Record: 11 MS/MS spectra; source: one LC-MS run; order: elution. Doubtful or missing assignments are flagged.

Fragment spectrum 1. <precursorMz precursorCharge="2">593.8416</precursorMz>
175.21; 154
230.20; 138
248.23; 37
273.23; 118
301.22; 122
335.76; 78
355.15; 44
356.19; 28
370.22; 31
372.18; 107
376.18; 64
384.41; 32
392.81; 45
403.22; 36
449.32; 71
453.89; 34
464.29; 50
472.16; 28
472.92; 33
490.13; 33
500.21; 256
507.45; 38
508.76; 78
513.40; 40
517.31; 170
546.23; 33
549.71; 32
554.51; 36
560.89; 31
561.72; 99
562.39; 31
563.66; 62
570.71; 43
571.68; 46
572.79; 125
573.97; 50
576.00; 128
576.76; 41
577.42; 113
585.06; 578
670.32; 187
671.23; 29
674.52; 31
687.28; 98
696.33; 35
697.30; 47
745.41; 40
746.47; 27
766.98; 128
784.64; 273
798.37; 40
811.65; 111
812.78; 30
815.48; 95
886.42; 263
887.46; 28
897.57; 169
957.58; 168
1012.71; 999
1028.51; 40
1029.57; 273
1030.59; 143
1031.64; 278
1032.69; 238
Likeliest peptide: [TMT6plex]-AAQK[Acetyl]NIDR
Reliability: confident, 99%
Alternatives: none
Modified residues: a TMT 6/10/11-plex tag on the N-terminus and acetylation on K4 | Molecular formula: C47[13C]4H88N15[15N]O16 | Mass error: +1.5 ppm | Explained intensity: 53% | Bond coverage: 7 of 7 | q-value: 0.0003 | Protein's organism: Homo sapiens | Measured neutral mass: 1185.669 Da
Peak identities:
y1	175.21
a1	273.23
b1	301.22
b2	372.18
y3	403.22
b3	500.21
y4	517.31
precursor-H2O 2+	585.06
b4	670.32
b4 isotope	671.23
y5	687.28
b5	784.64
y6-NH3	798.37
y6	815.48
y7	886.42
y7 isotope	887.46
b6	897.57
b7	1012.71

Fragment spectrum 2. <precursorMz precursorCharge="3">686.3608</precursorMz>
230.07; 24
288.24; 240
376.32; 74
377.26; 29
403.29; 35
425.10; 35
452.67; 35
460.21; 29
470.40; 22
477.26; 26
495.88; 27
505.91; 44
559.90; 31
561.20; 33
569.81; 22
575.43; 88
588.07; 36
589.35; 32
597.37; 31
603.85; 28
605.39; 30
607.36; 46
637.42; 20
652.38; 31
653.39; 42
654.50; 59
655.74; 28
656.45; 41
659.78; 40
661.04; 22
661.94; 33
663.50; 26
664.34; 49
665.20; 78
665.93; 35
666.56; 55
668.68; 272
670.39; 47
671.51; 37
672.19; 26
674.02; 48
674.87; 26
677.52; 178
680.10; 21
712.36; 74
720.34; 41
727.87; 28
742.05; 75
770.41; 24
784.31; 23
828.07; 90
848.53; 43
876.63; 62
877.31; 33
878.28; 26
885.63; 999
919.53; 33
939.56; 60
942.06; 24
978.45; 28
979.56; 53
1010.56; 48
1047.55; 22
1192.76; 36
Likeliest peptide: [TMT6plex]-FETLQAQAGK[Acetyl]HGDDLR
Reliability: confident, 99%
Alternatives: none
Modified residues: a TMT 6/10/11-plex tag on the N-terminus and acetylation on K10 | Molecular formula: C86[13C]4H142N25[15N]O29 | Mass error: +3.2 ppm | Explained intensity: 52% | Bond coverage: 11 of 15 | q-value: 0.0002 | Protein's organism: Homo sapiens | Measured neutral mass: 2056.061 Da
Peak identities:
y2	288.24
y3	403.29
y8 2+	470.40
y9 2+	505.91
b8 2+	559.90
y10 2+	569.81
y5	575.43
b3-H2O	589.35
y11 2+	605.39
b3	607.36
y6	712.36
b11 2+	742.05
b12 2+	770.41
b13 2+	828.07
b5	848.53
b14 2+	885.63
b6	919.53
y8	939.56
b15 2+	942.06
y9	1010.56
b7	1047.55

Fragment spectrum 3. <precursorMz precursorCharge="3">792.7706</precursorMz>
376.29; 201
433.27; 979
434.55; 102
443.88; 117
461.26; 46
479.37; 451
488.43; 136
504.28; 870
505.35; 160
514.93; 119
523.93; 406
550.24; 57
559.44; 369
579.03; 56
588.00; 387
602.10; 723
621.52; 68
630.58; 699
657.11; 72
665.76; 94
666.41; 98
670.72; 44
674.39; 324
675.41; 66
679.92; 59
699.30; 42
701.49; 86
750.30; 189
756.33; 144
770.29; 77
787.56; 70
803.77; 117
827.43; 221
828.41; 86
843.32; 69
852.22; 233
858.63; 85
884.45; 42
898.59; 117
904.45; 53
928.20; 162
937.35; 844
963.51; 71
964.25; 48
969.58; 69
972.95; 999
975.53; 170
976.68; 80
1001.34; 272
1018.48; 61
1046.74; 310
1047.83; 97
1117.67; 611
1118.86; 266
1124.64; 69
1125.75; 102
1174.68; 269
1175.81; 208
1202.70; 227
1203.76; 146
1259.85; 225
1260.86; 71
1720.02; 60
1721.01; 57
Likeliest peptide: [TMT6plex]-VASGSTATAAAGPSC[Carbamidomethyl]ALK[Acetyl]AGK[TMT6plex]
Reliability: confident, 99%
Alternatives: none
Modified residues: a TMT 6/10/11-plex tag on the N-terminus, carbamidomethylation on C15, acetylation on K18 and a TMT 6/10/11-plex tag on K21 | Molecular formula: C95[13C]8H176N26[15N]2O33S | Mass error: +0.6 ppm | Explained intensity: 82% | Bond coverage: 11 of 20 | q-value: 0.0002 | Protein's organism: Homo sapiens | Measured neutral mass: 2375.290 Da
Peak identities:
y1	376.29
y2	433.27
b9 2+	488.43
y3	504.28
y3 isotope	505.35
b10-H2O 2+	514.93
b10 2+	523.93
b11-H2O 2+	550.24
b11 2+	559.44
b12-H2O 2+	579.03
b12 2+	588.00
y9 2+	602.10
y10-H2O 2+	621.52
y10 2+	630.58
y11-H2O 2+	657.11
y11 2+	665.76
y4	674.39
y4 isotope	675.41
b14 2+	679.92
y12 2+	701.49
b17 2+	852.22
y6	858.63
b8	904.45
b18-H2O 2+	928.20
b18 2+	937.35
b19-H2O 2+	963.51
b19 2+	972.95
b9	975.53
b9 isotope	976.68
b20 2+	1001.34
y7	1018.48
b10	1046.74
b10 isotope	1047.83
b11	1117.67
b11 isotope	1118.86
b12	1174.68
b12 isotope	1175.81
y9	1202.70
y9 isotope	1203.76
y10	1259.85
y10 isotope	1260.86

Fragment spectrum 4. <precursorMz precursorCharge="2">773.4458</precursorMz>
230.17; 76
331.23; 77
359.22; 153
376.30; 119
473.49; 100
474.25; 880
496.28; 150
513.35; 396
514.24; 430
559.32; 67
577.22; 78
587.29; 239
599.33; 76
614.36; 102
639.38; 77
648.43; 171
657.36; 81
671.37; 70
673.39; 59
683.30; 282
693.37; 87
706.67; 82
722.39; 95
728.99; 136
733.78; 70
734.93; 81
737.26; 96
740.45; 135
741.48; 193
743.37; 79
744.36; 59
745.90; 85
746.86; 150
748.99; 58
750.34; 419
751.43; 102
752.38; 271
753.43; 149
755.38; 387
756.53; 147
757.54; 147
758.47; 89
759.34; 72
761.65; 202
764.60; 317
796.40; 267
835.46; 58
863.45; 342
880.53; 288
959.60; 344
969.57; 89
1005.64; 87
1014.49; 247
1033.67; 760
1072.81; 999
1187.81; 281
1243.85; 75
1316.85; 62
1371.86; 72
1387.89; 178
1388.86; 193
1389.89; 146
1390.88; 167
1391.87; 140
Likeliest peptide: [TMT6plex]-EDLYLK[Acetyl]PIQR
Reliability: confident, 99%
Alternatives: none
Modified residues: a TMT 6/10/11-plex tag on the N-terminus and acetylation on K6 | Molecular formula: C68[13C]4H117N16[15N]O20 | Mass error: +0.3 ppm | Explained intensity: 52% | Bond coverage: 8 of 9 | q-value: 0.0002 | Protein's organism: Homo sapiens | Measured neutral mass: 1544.877 Da
Peak identities:
a1	331.23
b1	359.22
b2	474.25
y4-NH3	496.28
y4	513.35
a3	559.32
b3	587.29
y5	683.30
a4	722.39
b4	750.34
b4 isotope	751.43
precursor-H2O 2+	764.60
y6	796.40
a5	835.46
b5	863.45
y7	959.60
b6	1033.67
y8	1072.81
y9	1187.81
b8	1243.85
b9	1371.86

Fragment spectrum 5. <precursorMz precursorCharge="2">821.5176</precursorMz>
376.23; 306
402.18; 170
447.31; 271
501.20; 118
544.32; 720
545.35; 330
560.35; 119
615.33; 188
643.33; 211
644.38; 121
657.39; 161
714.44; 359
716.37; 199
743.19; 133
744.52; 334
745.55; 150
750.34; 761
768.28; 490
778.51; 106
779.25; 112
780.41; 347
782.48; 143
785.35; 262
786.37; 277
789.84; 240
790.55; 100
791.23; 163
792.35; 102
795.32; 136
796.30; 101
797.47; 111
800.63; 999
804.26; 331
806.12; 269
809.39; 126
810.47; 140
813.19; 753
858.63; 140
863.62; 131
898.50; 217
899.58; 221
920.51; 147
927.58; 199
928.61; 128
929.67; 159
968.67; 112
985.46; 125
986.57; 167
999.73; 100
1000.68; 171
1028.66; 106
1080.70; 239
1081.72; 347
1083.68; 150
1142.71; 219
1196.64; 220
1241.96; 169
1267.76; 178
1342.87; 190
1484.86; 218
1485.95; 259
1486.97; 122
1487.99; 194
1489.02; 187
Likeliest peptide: [TMT6plex]-ATAK[Acetyl]AALSLPAK[TMT6plex]
Reliability: confident, 99%
Alternatives: none
Modified residues: a TMT 6/10/11-plex tag on the N-terminus, acetylation on K4 and a TMT 6/10/11-plex tag on K12 | Molecular formula: C69[13C]8H134N16[15N]2O20 | Mass error: -1.5 ppm | Explained intensity: 29% | Bond coverage: 9 of 11 | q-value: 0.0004 | Protein's organism: Homo sapiens | Measured neutral mass: 1641.021 Da
Peak identities:
y1	376.23
b2	402.18
y2	447.31
y3	544.32
y3 isotope	545.35
a4	615.33
b4	643.33
y4	657.39
b5	714.44
y5	744.52
y5 isotope	745.55
b6	785.35
b7	898.50
y7	928.61
b8	985.46
y8	999.73
b9-H2O	1080.70

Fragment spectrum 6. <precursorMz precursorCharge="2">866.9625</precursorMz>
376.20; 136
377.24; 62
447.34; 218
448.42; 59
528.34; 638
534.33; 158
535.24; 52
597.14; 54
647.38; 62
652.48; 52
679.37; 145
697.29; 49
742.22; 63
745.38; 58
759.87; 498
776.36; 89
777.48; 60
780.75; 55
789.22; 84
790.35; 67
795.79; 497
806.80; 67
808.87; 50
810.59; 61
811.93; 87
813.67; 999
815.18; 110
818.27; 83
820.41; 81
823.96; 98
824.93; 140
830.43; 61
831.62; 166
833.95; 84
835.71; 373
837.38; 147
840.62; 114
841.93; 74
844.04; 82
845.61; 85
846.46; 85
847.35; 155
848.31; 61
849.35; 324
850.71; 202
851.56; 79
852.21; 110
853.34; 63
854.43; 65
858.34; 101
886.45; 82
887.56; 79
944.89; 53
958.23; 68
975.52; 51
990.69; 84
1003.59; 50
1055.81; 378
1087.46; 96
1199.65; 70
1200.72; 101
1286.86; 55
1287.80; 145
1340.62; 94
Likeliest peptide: [Acetyl]-SEK[Acetyl]SVEAAAELSAK[TMT6plex]
Reliability: confident, 99%
Alternatives: none
Modified residues: acetylation on the N-terminus, acetylation on K3 and a TMT 6/10/11-plex tag on K14 | Molecular formula: C71[13C]4H126N17[15N]O28 | Mass error: +0.6 ppm | Explained intensity: 18% | Bond coverage: 7 of 13 | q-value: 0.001 | Protein's organism: Homo sapiens | Measured neutral mass: 1731.910 Da
Peak identities:
y1	376.20
y2	447.34
y2 isotope	448.42
y3	534.33
y3 isotope	535.24
b5-H2O	597.14
y4	647.38
b13 2+	679.37
y5	776.36
b7	815.18
y6-NH3	830.43
y6	847.35
y6 isotope	848.31
b8	886.45
b13-NH3	1340.62

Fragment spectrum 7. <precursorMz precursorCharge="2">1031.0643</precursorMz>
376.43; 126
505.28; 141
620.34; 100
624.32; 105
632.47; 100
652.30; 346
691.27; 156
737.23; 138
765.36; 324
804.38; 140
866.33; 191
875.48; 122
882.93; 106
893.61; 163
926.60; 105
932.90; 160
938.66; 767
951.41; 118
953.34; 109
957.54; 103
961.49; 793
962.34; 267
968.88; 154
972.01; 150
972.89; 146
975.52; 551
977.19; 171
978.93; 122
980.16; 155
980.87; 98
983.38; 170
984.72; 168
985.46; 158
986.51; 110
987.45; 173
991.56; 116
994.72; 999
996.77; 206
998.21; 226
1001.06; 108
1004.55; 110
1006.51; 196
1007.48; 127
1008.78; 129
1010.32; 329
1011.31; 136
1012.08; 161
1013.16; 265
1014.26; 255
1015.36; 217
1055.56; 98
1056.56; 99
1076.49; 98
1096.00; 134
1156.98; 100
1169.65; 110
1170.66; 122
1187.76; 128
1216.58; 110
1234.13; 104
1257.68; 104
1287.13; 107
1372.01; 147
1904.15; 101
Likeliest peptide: [TMT6plex]-DQFALAMYFIQQK[TMT6plex]
Reliability: fairly confident, 90%
Alternatives: none
Modified residues: a TMT 6/10/11-plex tag on the N-terminus and a TMT 6/10/11-plex tag on K13 | Molecular formula: C91[13C]8H151N19[15N]2O24S | Mass error: -1.5 ppm | Explained intensity: 11% | Bond coverage: 8 of 12 | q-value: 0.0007 | Protein's organism: Homo sapiens | Measured neutral mass: 2060.114 Da
Peak identities:
y1	376.43
b3	620.34
y3	632.47
b4	691.27
b5	804.38
b6	875.48
b7	1006.51
b7 isotope	1007.48
y6	1055.56
b8	1169.65
y8	1257.68

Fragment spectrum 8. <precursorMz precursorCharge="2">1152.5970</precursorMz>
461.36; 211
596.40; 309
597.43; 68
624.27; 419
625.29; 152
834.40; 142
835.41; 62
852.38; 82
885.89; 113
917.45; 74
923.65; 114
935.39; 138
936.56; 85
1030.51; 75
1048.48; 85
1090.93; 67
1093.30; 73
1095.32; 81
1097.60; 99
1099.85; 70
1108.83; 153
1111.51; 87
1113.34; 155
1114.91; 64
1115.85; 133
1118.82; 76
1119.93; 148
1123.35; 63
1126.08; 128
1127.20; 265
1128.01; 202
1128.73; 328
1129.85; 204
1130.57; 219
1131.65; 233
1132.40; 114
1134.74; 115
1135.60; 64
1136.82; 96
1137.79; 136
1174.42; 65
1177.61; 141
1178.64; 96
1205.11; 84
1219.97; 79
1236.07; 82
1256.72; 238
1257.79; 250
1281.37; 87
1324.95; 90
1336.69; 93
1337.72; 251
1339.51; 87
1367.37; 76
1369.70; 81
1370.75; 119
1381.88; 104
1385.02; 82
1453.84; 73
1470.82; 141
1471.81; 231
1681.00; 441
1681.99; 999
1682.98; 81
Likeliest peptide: [TMT6plex]-SSGYPLTIEGFAYLWSGAR
Reliability: fairly confident, 90%
Alternatives: none
Modified residues: a TMT 6/10/11-plex tag on the N-terminus | Molecular formula: C105[13C]4H159N24[15N]O30 | Mass error: +0.2 ppm | Explained intensity: 33% | Bond coverage: 8 of 18 | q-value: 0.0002 | Protein's organism: Homo sapiens | Measured neutral mass: 2303.179 Da
Peak identities:
b3	461.36
a4	596.40
b4	624.27
b4 isotope	625.29
b6	834.40
y7	852.38
b7-H2O	917.45
y8	923.65
b7	935.39
b7 isotope	936.56
b8-H2O	1030.51
b8	1048.48
b9	1177.61
b9 isotope	1178.64
y11	1256.72
y12	1369.70
b11	1381.88
y13-NH3	1453.84
y13	1470.82
y15	1681.00

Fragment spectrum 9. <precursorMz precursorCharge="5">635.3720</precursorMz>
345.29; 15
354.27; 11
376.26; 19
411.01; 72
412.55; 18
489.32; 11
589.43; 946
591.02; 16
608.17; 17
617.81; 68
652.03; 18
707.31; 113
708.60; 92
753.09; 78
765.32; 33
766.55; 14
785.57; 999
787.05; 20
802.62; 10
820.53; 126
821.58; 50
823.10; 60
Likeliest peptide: [TMT6plex]-GYGTVIPPQASLVFHVLLIDVHNPK[TMT6plex]
Reliability: fairly confident, 90%
Alternatives: none
Modified residues: a TMT 6/10/11-plex tag on the N-terminus and a TMT 6/10/11-plex tag on K25 | Molecular formula: C144[13C]8H240N34[15N]2O37 | Mass error: +0.7 ppm | Explained intensity: 47% | Bond coverage: 2 of 24 | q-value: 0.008 | Protein's organism: Homo sapiens | Measured neutral mass: 3171.824 Da
Peak identities:
b5 or b12 2+	707.31
y18 3+	753.09
y19 3+	785.57
b6	820.53

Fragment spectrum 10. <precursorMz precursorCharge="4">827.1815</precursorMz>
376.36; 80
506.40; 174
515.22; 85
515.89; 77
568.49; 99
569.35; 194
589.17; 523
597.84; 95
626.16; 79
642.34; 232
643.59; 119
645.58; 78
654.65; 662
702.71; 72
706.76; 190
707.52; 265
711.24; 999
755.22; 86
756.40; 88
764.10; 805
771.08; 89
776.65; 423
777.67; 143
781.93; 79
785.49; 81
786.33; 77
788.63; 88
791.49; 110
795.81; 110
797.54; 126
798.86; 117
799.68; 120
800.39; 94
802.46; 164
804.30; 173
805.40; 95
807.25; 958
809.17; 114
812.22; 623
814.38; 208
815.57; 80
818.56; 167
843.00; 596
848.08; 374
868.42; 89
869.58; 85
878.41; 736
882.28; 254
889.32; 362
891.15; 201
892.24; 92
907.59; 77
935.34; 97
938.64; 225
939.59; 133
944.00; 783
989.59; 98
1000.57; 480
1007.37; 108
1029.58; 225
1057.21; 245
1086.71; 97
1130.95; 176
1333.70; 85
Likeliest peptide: [TMT6plex]-SVDVTNTTFLLMAASIYLHDQNPDAALR
Reliability: tentative, 60%
Alternatives: none
Measured neutral mass: 3304.697 Da
Peak identities:
y6	642.34
y7	756.40
b12 2+	776.65
y14 2+	807.25
y16 2+	878.41
b15 2+	891.15
b16-H2O 2+	938.64

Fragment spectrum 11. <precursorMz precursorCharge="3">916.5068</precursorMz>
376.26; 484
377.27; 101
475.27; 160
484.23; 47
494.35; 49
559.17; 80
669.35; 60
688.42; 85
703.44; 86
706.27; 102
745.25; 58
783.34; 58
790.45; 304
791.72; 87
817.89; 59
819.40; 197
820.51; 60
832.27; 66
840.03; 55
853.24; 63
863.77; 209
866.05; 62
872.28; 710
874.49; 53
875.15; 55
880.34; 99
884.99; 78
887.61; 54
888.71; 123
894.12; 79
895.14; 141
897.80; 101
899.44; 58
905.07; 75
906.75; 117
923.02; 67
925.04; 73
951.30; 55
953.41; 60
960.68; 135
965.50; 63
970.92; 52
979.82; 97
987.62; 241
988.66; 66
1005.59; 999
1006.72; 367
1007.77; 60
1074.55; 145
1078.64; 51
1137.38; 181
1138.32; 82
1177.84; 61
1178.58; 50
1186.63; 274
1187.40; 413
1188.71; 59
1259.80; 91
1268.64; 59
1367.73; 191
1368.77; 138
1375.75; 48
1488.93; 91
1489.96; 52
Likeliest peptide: [TMT6plex]-DDVFLSVPC[Carbamidomethyl]ILGQNGISDLVK[TMT6plex]
Reliability: confident, 99%
Alternatives: none
Modified residues: a TMT 6/10/11-plex tag on the N-terminus, carbamidomethylation on C9 and a TMT 6/10/11-plex tag on K21 | Molecular formula: C117[13C]8H205N27[15N]2O37S | Mass error: +0.2 ppm | Explained intensity: 61% | Bond coverage: 13 of 20 | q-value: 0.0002 | Protein's organism: Homo sapiens | Measured neutral mass: 2746.499 Da
Peak identities:
y1	376.26
y1 isotope	377.27
y2	475.27
b3	559.17
b10 2+ or b4-H2O	688.42
y4	703.44
b4	706.27
y5	790.45
b5	819.40
b5 isotope	820.51
y14 2+	872.28
b15 2+	923.02
y7	960.68
b16 2+	979.82
b7-H2O	987.62
b7-H2O isotope	988.66
b7	1005.59
b7 isotope	1006.72
y8	1074.55
b19 2+	1137.38
b20 2+	1186.63
y10	1259.80
b10	1375.75
b11	1488.93
b11 isotope	1489.96

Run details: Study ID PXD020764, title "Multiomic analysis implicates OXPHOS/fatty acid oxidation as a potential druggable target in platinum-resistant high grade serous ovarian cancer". The biological material was derived from Homo sapiens. Paired high grade serous ovarian cancer cell lines taken from three patients before and after acquiring platinum resistance were treated with carboplatin (8 and 24 hours) or vehicle, in biological triplicate, and profiled by multiomics to find pathways linked to resistance. These runs are the acetylome of the cell lines, multiplexed as six TMT-10plex groups, each with a pooled bridge channel. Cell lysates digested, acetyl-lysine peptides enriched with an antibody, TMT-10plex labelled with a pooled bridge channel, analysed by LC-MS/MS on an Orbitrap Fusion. Sample details: material: cells; health: high grade serous ovarian cancer; extract: acetyl-lysine peptide enrichment (acetylome); multiplexed conditions: cell line pairs (platinum-sensitive and resistant), carboplatin 8 h, 24 h or vehicle, plus bridge channel. The peptides come from proteins digested with trypsin. The instrument in this experiment was Orbitrap Fusion; ions were fragmented by CID. Expect fragment mass errors of up to 0.5 m/z.